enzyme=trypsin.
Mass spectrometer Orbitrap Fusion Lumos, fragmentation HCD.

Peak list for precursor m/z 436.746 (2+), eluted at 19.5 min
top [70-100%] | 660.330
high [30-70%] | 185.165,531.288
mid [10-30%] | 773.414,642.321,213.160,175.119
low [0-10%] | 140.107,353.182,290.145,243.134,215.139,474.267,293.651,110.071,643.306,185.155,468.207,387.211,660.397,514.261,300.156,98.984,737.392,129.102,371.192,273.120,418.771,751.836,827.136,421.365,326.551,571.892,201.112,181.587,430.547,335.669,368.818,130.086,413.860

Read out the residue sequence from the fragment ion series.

Precursor: m/z 436.746; charge: 2+; neutral mass: 871.477 Da.

Here is the y series, read from the C-terminus and starting from water plus a proton (19.018):
y1 175.119: +156.101 = R
y2 290.145: +115.026 = D
y 474.267: +184.122 = perhaps A + L/I (order unknown)
y 531.288: +57.021 = G
y 660.330: +129.042 = E
y 773.414: +113.084 = L/I
Subtracting the last y ion from MH+: 99.07 = V

Reading, N- to C-terminus: VLEG[184.122]DR (unresolved stretches are given as masses). Leu and Ile weigh the same, so both are written L.

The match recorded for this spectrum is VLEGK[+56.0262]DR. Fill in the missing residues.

184.122: K[+56.0262], 184.121 by calculation
Whole peptide: calculated 871.476 Da, measured 871.477.

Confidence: highly likely, 90%
Marked peaks:
175.119  y1
185.165  a2
213.160  b2
215.139  int LE-CO
243.134  int LE
273.120  y2-NH3
290.145  y2
300.156  int K[+56.0262]D
353.182  int EGK[+56.0262]-H2O
371.192  int EGK[+56.0262]
387.211  y6(2+)
474.267  y3
514.261  y4-NH3
531.288  y4
642.321  y5-H2O
643.306  y5-NH3
660.330  y5
773.414  y6